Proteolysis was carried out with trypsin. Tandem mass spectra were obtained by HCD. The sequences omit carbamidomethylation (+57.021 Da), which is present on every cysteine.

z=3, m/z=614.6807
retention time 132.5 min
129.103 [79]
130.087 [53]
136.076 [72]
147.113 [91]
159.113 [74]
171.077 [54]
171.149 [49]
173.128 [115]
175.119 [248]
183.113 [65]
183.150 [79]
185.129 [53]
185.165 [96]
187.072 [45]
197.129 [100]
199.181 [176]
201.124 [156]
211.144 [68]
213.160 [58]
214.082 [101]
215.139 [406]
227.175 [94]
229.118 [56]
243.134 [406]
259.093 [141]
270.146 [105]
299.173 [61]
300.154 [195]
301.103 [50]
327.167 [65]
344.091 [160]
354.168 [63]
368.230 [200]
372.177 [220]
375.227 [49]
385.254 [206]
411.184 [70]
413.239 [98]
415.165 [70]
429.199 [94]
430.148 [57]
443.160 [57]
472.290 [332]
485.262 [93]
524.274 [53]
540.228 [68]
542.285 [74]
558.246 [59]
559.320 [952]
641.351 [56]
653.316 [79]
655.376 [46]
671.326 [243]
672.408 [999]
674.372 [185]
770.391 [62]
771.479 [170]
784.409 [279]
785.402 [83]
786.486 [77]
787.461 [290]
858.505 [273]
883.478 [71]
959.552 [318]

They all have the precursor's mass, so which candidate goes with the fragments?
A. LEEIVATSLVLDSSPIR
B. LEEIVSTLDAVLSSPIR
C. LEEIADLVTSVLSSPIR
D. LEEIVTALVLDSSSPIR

Answer: C
Series b and y, matched ions: 8 for A, 9 for B, 14 for C and 7 for D.

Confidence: 0.99
Ion assignments:
173.128	internal VT-CO
175.119	y1
183.113	internal VT-H2O
183.150	internal PI-CO
185.129	internal IA
185.165	internal LV-CO
187.072	internal AD
201.124	internal VT
211.144	internal PI
213.160	internal LV
215.139	a2
229.118	internal DL
243.134	b2
259.093	internal EE
300.154	internal IAD
354.168	b3-H2O
368.230	y3-NH3
372.177	b3
385.254	y3
413.239	internal IADL
429.199	internal EIAD
472.290	y4
485.262	b4
559.320	y5
653.316	b6-H2O
655.376	y6-NH3
671.326	b6
672.408	y6
771.479	y7
784.409	b7
858.505	y8
883.478	b8
959.552	y9